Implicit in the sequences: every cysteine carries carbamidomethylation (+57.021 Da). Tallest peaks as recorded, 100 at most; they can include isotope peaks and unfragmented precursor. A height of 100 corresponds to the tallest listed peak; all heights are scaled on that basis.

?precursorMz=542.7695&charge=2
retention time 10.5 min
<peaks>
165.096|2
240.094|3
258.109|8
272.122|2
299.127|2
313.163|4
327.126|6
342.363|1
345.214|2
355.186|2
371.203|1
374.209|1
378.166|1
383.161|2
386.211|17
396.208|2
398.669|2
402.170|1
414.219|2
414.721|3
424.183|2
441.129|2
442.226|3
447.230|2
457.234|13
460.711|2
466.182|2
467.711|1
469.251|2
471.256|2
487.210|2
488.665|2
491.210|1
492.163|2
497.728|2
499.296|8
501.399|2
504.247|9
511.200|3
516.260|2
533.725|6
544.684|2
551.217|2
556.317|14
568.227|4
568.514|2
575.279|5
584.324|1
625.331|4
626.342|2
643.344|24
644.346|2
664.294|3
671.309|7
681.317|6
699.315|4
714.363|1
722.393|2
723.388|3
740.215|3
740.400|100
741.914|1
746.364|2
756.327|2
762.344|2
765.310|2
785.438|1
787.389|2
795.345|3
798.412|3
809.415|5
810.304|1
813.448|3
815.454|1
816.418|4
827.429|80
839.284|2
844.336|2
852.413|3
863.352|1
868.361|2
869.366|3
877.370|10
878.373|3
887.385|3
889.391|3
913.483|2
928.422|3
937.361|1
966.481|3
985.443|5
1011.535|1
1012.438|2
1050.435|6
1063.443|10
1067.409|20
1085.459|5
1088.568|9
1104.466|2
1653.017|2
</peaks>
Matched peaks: y3 +PNR 386.211 | y4 +L 499.296 | y5 +G 556.317 | y6 +S 643.344 | y7 +P 740.400 | y8 +S 827.429 | y8²⁺ 414.219 | b2 +EQ 258.109 | y6-H2O 625.331 | y7-H2O 722.393 | y8-H2O 809.415 | b2-H2O 240.094 | b3-H2O 327.126 | b4-H2O 424.183 | b6-H2O 568.227 | b7-H2O 681.317 | int(SPS) 272.122 | y6 isotope 644.346
Candidate sequences:
#1 EQSPSGLPNR, 99%
PTMs: none | Monoisotopic mass: 1083.5309 Da | Bond coverage: 6 of 9 | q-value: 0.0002 | Order not fixed by the main ion series: E1-Q2, P8-R10

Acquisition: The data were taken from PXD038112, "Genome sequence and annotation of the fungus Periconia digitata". Origin (species): Periconia digitata. Enzymatic digestion was performed using trypsin. Data were collected on timsTOF Pro.